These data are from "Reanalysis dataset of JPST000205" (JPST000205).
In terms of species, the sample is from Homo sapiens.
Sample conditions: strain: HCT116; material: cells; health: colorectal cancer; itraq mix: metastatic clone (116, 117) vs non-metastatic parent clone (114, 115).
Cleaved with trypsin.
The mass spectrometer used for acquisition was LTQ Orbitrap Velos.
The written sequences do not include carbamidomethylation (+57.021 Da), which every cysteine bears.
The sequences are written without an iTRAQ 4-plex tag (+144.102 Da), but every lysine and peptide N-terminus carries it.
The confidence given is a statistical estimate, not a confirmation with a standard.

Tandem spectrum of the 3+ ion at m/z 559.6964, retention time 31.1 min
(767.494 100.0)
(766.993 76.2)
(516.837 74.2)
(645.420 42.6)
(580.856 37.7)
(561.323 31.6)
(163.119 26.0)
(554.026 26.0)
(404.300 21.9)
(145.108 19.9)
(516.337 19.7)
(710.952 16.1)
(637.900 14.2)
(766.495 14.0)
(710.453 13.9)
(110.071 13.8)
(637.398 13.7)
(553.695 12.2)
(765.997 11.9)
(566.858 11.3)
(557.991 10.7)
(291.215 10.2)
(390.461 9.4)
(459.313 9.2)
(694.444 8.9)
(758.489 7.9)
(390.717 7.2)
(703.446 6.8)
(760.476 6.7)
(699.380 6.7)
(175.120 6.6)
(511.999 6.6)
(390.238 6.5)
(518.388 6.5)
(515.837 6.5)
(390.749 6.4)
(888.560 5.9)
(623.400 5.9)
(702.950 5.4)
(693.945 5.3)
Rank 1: IKDKNEILK - firm
Modifications: only the fixed ones
Calculated mass: 1676.0684 Da
Share of listed intensity explained: 47%
Backbone bonds with an ion: 7 of 8
Species: Homo sapiens
Precursor neutral mass: 1676.067 Da
Annotated peaks: 291.22 y1; 404.30 y2; 760.48 y5; 516.84 y6 2+; 710.45 y8 2+; 645.42 b3; 459.31 b4 2+; 516.34 b5 2+; 580.86 b6 2+; 637.40 b7 2+; 693.95 b8 2+; 553.70 parent-H2O 3+; 554.03 parent-NH3 3+; 145.11 intact tag; 637.90 b7 2+ M+1; 694.44 b8 2+ M+1; 710.95 y8 2+ M+1